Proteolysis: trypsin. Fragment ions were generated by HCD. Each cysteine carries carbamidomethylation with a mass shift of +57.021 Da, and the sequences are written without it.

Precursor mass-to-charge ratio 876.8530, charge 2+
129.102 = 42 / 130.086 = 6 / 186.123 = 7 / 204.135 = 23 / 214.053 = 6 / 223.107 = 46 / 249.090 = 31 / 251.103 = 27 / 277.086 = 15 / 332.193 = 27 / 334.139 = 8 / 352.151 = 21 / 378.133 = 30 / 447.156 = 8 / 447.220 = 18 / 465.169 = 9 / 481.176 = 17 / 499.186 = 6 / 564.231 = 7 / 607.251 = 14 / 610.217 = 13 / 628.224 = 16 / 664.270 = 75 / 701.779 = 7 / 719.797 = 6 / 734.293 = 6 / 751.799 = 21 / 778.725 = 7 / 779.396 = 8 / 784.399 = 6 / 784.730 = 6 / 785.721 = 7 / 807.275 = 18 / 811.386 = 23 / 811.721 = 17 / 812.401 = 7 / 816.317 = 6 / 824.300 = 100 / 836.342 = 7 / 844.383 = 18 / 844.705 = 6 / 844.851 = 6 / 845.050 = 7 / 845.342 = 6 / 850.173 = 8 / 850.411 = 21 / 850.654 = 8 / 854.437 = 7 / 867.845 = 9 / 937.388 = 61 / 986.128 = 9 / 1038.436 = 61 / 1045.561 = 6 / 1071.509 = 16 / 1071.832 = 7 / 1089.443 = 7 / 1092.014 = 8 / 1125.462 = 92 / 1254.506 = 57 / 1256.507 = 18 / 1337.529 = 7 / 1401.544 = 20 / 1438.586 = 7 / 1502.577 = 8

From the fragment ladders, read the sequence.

From precursor m/z 876.8530 and charge 2+, the neutral mass comes to 1751.691 Da.

y series, C-terminal residue first, counted from water plus a proton (19.018):
y2 204.135: +185.117 = possibly G + K (order not shown)
y3 332.193: +128.058 = Q
y4 447.220: +115.027 = D
y5 607.251: +160.031 = C(+57.02)
y6 664.270: +57.019 = G
y7 824.300: +160.030 = C(+57.02)
y8 937.388: +113.088 = L/I
y9 1038.436: +101.048 = T
y10 1125.462: +87.026 = S
y11 1254.506: +129.044 = E
y12 1401.544: +147.038 = M(+15.99)
y13 1502.577: +101.033 = T
Difference between MH+ and the last y ion: 250.12 = a stretch of undetermined residues

From a start of one proton (1.007), the b ions read from the N-terminal end:
b2 251.103: +250.096 = possibly S + Y (order not shown)
b3 352.151: +101.048 = T
b4 499.186: +147.035 = M(+15.99)
b5 628.224: +129.038 = E
b7 816.317: +188.093 = possibly S + T (order not shown)

These steps get as far as [gap 250.096]TM(+15.99)ESTLCGCDQ[gap 185.117], leaving the gaps open. Any L could be I.

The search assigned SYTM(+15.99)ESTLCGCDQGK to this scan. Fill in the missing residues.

250.096 Da is SY, whose residues add up to 250.095.
185.117 Da is GK, whose residues add up to 185.116.
The whole peptide comes to 1751.680 Da, against 1751.691 measured.

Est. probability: 0.99
Labelled peaks: y7 = 824.300; y10 = 1125.462; y6 = 664.270; y8 = 937.388; y9 = 1038.436; y11 = 1254.506; a2 = 223.107; y1-H2O = 129.102; internal-TM(+15.99) = 249.090; internal-TM(+15.99)E = 378.133; y3 = 332.193; b2 = 251.103; y2 = 204.135; b3 = 352.151; y13^2 = 751.799; y12 = 1401.544; y4 = 447.220; y7-NH3 = 807.275; b4-H2O = 481.176; b5 = 628.224; internal-M(+15.99)E = 277.086; y5 = 607.251; b5-H2O = 610.217; p-H2O^2 = 867.845; b3-H2O = 334.139; y13 = 1502.577; b5-CH4SO = 564.231; y2-H2O = 186.123; y13-CH4SO = 1438.586; y1-NH3 = 130.086; b4 = 499.186; p-CH4SO^2 = 844.851; y13-CH4SO^2 = 719.797; b7 = 816.317